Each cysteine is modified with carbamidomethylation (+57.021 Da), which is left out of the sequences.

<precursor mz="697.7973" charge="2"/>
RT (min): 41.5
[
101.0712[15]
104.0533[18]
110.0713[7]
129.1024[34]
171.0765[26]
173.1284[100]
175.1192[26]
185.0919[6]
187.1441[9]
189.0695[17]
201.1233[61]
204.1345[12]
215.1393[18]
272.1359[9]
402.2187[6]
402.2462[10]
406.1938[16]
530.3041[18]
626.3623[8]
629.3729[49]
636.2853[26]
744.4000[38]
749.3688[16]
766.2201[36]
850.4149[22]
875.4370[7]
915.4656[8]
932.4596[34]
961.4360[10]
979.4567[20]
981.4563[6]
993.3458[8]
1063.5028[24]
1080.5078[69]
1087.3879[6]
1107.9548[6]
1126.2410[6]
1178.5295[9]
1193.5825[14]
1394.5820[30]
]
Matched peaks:
101.0712 imm Q
104.0533 imm M
175.1192 y1
189.0695 a2
272.1359 y2-NH3
402.2462 y3
530.3041 y4
629.3729 y5
744.4000 y6
766.2201 b7
875.4370 y7
932.4596 y8
993.3458 b9
1063.5028 y9
1178.5295 y10
1394.5820 precursor
Proposed sequence: M(+15.99)S(-18.01)DMGMDVQINR, very likely
Modified residues: oxidation on M1 and dehydration on S2; Chemical formula: C54H91N17O20S3; Precursor error: +0.9 ppm; Explained intensity: 40%; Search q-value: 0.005; Residues the ladder does not order: M1-S2, I10-N11

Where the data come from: Sample organism: Schistosoma mansoni. Adult worms perfused from mice at 45 days, fixed in RNAlater, microdissected; sonicated, RapiGest denaturation, reduction/alkylation, trypsin digestion; nano-LC-MS/MS DDA on Q Exactive HF, Orbitrap Fusion (CID/HCD) or Q Exactive (geLC). Conditions of this sample: material: esophageal fragment; time: adult, 45 days after mouse infection. Cleavage enzyme: trypsin.